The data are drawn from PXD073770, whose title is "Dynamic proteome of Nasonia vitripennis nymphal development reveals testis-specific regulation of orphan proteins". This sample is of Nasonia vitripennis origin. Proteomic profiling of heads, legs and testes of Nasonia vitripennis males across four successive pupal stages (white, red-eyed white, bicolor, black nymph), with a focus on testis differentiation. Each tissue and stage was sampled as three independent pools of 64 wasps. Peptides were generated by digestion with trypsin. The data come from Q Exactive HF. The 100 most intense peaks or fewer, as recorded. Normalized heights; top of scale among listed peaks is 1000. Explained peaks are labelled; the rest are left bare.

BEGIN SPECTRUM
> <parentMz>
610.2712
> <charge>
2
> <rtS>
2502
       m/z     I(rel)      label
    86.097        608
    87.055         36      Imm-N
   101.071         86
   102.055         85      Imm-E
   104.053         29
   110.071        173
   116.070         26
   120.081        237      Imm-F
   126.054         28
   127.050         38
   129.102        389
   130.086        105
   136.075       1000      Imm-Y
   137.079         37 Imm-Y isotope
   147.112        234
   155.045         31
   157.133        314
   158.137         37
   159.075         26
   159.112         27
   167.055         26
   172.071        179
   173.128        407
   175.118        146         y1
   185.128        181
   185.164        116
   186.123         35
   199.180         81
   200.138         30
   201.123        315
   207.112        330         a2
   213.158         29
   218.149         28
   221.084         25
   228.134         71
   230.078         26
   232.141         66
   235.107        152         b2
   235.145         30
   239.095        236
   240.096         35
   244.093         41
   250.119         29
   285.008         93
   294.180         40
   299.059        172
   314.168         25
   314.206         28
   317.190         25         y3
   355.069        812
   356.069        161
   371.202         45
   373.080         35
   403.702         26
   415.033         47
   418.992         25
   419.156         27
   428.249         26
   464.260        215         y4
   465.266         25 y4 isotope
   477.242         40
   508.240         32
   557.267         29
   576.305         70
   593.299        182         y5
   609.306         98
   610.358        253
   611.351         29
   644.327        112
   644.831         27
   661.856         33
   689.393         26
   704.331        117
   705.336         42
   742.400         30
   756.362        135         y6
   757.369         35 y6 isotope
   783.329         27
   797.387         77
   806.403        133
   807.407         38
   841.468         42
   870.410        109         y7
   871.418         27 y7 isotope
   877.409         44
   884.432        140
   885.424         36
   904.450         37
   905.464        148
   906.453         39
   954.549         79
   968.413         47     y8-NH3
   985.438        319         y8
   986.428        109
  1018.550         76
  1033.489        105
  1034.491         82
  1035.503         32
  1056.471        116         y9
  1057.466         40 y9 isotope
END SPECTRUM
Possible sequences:
1) YADNYEFAAR (prob. 0.99)
Modifications: none
Molecular formula: C55H74N14O18
Backbone bonds with an ion: 8 of 9
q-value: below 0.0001
Protein's organism: Nasonia vitripennis
Neutral mass: 1218.528 Da
Order taken from the database: none